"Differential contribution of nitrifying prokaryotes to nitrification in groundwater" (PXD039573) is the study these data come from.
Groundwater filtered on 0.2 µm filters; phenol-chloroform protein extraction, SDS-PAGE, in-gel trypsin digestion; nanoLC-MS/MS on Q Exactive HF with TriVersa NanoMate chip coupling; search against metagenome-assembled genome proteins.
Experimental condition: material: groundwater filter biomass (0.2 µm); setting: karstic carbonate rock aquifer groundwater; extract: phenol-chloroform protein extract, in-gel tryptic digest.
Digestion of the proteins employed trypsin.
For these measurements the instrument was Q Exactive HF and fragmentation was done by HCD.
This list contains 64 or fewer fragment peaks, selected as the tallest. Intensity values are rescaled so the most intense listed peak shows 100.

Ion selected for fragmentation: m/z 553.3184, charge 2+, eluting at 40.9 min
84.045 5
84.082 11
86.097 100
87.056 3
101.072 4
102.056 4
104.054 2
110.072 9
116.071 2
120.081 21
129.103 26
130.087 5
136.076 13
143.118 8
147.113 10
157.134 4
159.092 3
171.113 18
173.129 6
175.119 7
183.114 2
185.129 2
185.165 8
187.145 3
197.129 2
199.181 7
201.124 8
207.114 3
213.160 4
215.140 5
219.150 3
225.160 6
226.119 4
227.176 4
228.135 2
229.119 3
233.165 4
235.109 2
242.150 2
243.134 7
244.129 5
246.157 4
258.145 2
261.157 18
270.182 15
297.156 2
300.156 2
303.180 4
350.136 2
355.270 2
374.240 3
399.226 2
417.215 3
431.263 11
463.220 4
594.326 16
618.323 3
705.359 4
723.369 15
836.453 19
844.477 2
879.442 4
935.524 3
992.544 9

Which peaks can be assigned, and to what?
imm. E-H2O (84.05), imm. K-NH3 (84.08), imm. L/I (86.10), imm. N (87.06), imm. E (102.06), y1-H2O (129.10), y1-NH3 (130.09), imm. Y (136.08), a2 (143.12), y1 (147.11), b2 (171.11), VL-CO internal (185.17), VL internal (213.16), LE-CO internal (215.14), IN internal (228.14), LE internal (243.13), y2-NH3 (244.13), y2 (261.16), b3 (270.18), EYG internal (350.14), y3 (374.24), GVLE internal (399.23), y4 (431.26), LEYG internal (463.22), y5 (594.33), y6-H2O (705.36), y6 (723.37), y7 (836.45), y8 (935.52), y9 (992.54)

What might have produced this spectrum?
LGVLEYGINK [very high, 99%]

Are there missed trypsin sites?
Count: 0.

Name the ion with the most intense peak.
The peak at m/z 86.097 belongs to imm. L/I, i.e. the immonium ion of leucine or isoleucine.

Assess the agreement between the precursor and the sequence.
Compared with the calculated m/z (553.3162), the error amounts to +3.9 ppm.